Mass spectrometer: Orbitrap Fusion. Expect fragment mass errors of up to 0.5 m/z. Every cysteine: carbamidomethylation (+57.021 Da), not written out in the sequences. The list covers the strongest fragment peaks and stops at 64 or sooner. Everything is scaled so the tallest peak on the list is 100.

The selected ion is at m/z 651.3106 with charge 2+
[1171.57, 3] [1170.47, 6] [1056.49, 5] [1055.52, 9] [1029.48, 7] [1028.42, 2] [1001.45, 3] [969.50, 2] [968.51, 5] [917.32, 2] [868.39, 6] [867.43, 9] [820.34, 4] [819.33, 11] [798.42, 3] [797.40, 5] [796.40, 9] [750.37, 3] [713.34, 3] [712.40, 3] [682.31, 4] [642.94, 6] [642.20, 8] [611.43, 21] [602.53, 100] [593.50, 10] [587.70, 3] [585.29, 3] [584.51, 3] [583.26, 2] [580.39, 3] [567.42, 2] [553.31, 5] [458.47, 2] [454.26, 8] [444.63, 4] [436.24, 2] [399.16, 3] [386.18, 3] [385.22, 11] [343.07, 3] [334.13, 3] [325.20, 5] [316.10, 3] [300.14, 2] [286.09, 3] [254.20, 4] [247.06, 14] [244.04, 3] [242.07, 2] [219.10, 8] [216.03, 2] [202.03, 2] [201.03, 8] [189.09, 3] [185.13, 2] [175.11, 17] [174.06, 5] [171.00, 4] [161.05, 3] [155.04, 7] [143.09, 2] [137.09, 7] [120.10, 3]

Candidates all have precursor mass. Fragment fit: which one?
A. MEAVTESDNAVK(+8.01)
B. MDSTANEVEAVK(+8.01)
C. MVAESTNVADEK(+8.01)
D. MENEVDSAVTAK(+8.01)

Final answer: B, MDSTANEVEAVK(+8.01). Compare the matched b and y ions: 6 for A, 14 for B, 4 for C and 4 for D.

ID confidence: confident
Annotation:
155.04: y1
254.20: y2
325.20: y3
454.26: y4
553.31: y5
682.31: y6
796.40: y7
867.43: y8
968.51: y9
1055.52: y10
1170.47: y11
247.06: b2
334.13: b3
137.09: y1-H2O
436.24: y4-H2O
316.10: b3-H2O
219.10: a2
797.40: y7 iso1
868.39: y8 iso1
969.50: y9 iso1
1056.49: y10 iso1
1171.57: y11 iso1